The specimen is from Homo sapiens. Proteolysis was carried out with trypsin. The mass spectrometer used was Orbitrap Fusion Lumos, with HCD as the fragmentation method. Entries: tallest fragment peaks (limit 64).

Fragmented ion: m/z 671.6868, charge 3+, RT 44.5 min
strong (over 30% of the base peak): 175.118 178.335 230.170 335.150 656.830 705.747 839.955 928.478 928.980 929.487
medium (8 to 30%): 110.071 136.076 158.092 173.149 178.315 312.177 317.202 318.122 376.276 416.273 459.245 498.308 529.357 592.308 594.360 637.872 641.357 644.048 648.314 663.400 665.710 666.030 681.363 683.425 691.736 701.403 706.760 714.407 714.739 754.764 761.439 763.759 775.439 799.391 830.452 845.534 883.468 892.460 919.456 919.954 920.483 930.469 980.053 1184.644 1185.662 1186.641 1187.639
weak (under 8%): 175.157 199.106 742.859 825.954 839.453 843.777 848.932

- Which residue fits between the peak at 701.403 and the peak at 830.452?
  A difference of 129.049 is observed; it matches glutamate (E), residue mass 129.043.

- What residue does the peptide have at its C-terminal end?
  It is arginine (R).

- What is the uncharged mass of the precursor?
  The value is 2012.039 Da, the product of (m/z − 1.00728) and 3.

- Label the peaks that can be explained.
  - 175.118: y1
- 335.150: y2
- 592.308: y7^2+
- 656.830: y8^2+
- 742.859: y10^2+
- 799.391: y11^2+
- 848.932: y12^2+
- 317.202: b1
- 416.273: b2
- 529.357: b3
- 701.403: b5
- 830.452: b6
- 594.360: b7^2+
- 637.872: b8^2+
- 775.439: b10^2+
- 839.955: b11^2+
- 919.954: b12^2+
- 158.092: y1-NH3
- 318.122: y2-NH3
- 648.314: y8-NH3^2+
- 230.170: whole tag

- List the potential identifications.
  (tmt)-SVLGDEK(tmt)SQFEC(cam)R, 99%

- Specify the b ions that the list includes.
  b1, b2, b3, b5, b6, b7, b8, b10, b11 and b12.

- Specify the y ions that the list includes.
  y1, y2, y7, y8, y10, y11 and y12.

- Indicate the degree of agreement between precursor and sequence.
  Since the calculated m/z is 671.6874, the error works out to -0.8 ppm.

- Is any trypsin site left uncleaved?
  The number of missed sites is 1: after K7.